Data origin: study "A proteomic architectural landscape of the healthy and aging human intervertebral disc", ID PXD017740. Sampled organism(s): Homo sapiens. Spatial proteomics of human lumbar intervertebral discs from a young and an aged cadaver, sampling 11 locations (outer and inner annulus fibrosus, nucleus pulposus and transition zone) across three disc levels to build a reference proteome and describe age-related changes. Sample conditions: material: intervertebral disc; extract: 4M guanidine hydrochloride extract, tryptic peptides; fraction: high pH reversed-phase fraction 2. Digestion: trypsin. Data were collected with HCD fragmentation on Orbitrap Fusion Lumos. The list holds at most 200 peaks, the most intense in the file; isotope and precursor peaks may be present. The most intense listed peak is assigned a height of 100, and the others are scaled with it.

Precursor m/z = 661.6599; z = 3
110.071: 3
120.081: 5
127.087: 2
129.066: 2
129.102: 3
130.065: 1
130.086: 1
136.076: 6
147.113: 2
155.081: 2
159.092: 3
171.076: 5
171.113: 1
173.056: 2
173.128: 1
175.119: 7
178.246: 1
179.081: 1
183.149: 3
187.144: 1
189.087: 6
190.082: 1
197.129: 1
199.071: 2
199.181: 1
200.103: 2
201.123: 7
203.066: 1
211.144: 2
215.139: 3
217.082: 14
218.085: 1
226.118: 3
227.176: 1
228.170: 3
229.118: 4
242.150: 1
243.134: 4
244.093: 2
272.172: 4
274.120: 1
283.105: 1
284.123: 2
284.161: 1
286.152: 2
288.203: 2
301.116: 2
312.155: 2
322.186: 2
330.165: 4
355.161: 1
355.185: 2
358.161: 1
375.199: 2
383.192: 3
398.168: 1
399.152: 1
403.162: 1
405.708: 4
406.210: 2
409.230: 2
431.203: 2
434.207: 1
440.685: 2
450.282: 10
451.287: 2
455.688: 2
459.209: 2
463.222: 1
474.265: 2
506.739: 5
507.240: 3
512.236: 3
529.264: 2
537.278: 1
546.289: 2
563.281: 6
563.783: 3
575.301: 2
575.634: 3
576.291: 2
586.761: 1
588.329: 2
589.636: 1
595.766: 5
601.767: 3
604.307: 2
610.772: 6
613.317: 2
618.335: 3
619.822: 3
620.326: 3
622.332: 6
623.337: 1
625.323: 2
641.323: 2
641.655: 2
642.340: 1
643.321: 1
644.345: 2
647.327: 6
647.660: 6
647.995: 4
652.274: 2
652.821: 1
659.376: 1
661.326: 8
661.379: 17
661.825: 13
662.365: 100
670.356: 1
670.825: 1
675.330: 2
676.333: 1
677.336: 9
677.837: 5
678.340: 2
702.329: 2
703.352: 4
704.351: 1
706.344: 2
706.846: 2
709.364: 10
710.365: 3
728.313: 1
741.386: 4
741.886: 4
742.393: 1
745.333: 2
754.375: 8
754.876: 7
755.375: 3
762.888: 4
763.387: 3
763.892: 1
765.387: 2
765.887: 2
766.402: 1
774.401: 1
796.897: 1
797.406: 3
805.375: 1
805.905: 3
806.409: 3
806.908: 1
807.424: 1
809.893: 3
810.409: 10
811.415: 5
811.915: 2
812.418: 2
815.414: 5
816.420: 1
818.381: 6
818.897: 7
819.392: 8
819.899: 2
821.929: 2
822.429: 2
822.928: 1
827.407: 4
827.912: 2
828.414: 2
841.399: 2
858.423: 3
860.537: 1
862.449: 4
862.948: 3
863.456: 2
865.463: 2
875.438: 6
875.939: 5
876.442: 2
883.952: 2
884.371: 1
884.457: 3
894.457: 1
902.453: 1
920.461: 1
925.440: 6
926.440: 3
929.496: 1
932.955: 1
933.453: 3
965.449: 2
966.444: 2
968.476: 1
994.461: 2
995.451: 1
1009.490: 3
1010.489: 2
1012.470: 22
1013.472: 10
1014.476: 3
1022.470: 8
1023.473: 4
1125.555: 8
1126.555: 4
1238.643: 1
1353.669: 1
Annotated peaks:
- 147.113: y1
- 450.282: y3
- 622.332: y5
- 709.364: y6
- 355.185: y6^2+
- 810.409: y7
- 405.708: y7^2+
- 925.440: y8
- 463.222: y8^2+
- 1012.470: y9
- 506.739: y9^2+
- 1125.555: y10
- 563.281: y10^2+
- 1238.643: y11
- 619.822: y11^2+
- 1353.669: y12
- 677.336: y12^2+
- 762.888: y13^2+
- 827.407: y14^2+
- 883.952: y15^2+
- 589.636: y15^3+
- 217.082: b2
- 330.165: b3
- 459.209: b4
- 745.333: b6
- 858.423: b7
- 129.102: y1-H2O
- 130.086: y1-NH3
- 994.461: y9-H2O
- 995.451: y9-NH3
- 754.375: y13-NH3^2+
- 818.897: y14-NH3^2+
- 875.438: y15-NH3^2+
- 932.955: y16-NH3^2+
- 199.071: b2-H2O
- 312.155: b3-H2O
- 728.313: b6-NH3
- 841.399: b7-NH3
- 189.087: a2
- 173.056: int GD
- 173.128: int IS-CO
- 199.181: int II-CO
- 201.123: int IS
- 203.066: int SD
- 215.139: int LE-CO
- 227.176: int II
- 229.118: int DL
- 243.134: int LE
- 358.161: int DLE
- 529.264: int DLEK[Carbamyl]
- 120.081: immonium F
- 218.085: b2 M+1
- 406.210: y7^2+ M+1
- 451.287: y3 M+1
- 507.240: y9^2+ M+1
- 563.783: y10^2+ M+1
- 620.326: y11^2+ M+1
- 623.337: y5 M+1
- 677.837: y12^2+ M+1
- 678.340: y12^2+ M+2
- 710.365: y6 M+1
- 754.876: y13-NH3^2+ M+1
- 755.375: y13-NH3^2+ M+2
- 763.387: y13^2+ M+1
- 763.892: y13^2+ M+2
- 811.415: y7 M+1
- 812.418: y7 M+2
- 819.392: y14-NH3^2+ M+1
- 819.899: y14-NH3^2+ M+2
- 827.912: y14^2+ M+1
- 828.414: y14^2+ M+2
- 875.939: y15-NH3^2+ M+1
- 876.442: y15-NH3^2+ M+2
- 884.457: y15^2+ M+1
- 926.440: y8 M+1
- 933.453: y16-NH3^2+ M+1
- 1013.472: y9 M+1
- 1014.476: y9 M+2
- 1126.555: y10 M+1
Candidate peptides:
#1 TDLEK[Carbamyl]DIISDTSGDFRK 0.90
Molecular formula: C83H135N23O33; Calculated mass: 1981.9593 Da; Precursor mass error: -0.7 ppm; Cleavages seen: 13 of 16; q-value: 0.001